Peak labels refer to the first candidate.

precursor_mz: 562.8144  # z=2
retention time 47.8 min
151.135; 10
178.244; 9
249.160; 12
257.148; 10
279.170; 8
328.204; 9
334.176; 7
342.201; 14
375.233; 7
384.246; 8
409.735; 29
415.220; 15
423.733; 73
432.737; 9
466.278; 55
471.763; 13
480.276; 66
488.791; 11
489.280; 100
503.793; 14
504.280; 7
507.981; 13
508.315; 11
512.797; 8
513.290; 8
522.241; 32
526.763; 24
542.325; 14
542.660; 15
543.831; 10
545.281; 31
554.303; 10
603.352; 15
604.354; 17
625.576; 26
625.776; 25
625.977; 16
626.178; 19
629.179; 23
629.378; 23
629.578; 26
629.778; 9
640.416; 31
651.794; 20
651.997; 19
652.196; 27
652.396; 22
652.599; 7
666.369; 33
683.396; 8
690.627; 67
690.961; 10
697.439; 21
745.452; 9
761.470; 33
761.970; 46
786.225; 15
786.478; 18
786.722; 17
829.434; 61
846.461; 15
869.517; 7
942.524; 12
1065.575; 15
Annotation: 423.733 (b7²⁺), 480.276 (b8²⁺), 829.434 (b7-NH3), 666.369 (b6-NH3), 846.461 (b7), 415.220 (b7-NH3²⁺), 342.201 (b6²⁺), 471.763 (b8-NH3²⁺), 942.524 (b8-NH3), 257.148 (b4²⁺), 554.303 (precursor-NH3²⁺), 384.246 (b3), 279.170 (y2), 683.396 (b6), 513.290 (b4), 334.176 (internal GLY)
What it could be:
1) RRAEGLYLF [99%]
Modified residues: none
Molecular formula: C52H81N15O13
Monoisotopic mass: 1123.6138 Da
Intensity explained: 26%
Bond coverage: 5 of 8
Neutral mass: 1123.614 Da
Order not shown by the fragments: R1-A3, G5-L6

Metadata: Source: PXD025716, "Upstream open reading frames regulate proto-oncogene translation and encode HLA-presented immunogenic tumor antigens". Organism: Homo sapiens. Sample details: material: CD34-enriched hematopoietic progenitor cells from mobilized blood; clinical group: benign (no hematological malignancy); extract: HLA class I peptides (W6/32 immunoaffinity); method: nano-LC-MS/MS, Orbitrap Fusion Lumos, CID, positive. No protease was added before measurement. Fragmentation used: CID.